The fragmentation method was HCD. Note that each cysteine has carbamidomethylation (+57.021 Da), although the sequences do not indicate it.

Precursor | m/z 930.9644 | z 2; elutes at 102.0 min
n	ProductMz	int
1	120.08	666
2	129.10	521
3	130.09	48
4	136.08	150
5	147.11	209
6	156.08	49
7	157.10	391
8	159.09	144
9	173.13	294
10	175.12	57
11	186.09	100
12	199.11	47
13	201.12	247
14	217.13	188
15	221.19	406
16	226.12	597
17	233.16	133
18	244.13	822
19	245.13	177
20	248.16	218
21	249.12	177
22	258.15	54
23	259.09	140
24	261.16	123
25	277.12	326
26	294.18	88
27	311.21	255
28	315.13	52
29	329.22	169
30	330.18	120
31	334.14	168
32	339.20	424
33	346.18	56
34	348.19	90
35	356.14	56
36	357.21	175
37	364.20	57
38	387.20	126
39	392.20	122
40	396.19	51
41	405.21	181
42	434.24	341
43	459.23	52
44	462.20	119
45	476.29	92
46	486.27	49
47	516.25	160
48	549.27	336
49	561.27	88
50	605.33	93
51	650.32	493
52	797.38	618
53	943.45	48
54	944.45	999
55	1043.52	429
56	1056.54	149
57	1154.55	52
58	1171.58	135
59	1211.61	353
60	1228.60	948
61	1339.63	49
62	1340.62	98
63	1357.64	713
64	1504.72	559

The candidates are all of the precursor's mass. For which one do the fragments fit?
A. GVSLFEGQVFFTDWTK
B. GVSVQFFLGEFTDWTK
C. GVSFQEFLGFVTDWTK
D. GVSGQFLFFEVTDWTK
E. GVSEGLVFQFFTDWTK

Chosen: A (GVSLFEGQVFFTDWTK).

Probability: 0.99
Assignments: y1 = 147.11 | y2 = 248.16 | y3 = 434.24 | y4 = 549.27 | y5 = 650.32 | y6 = 797.38 | y7 = 944.45 | y8 = 1043.52 | y9 = 1171.58 | y10 = 1228.60 | y11 = 1357.64 | y12 = 1504.72 | b2 = 157.10 | b3 = 244.13 | b4 = 357.21 | b11 = 1211.61 | y1-NH3 = 130.09 | y9-NH3 = 1154.55 | y11-H2O = 1339.63 | y11-NH3 = 1340.62 | b3-H2O = 226.12 | b4-H2O = 339.20 | b5-H2O = 486.27 | a2 = 129.10 | a4 = 329.22 | internal SL-CO = 173.13 | internal GQ = 186.09 | internal SL = 201.12 | internal LF-CO = 233.16 | internal FT = 249.12 | internal LF = 261.16 | internal FE = 277.12 | internal EGQ = 315.13 | internal SLF-H2O = 330.18 | internal FEG = 334.14 | internal SLF = 348.19 | internal FEGQ = 462.20 | Imm-F = 120.08 | Imm-W = 159.09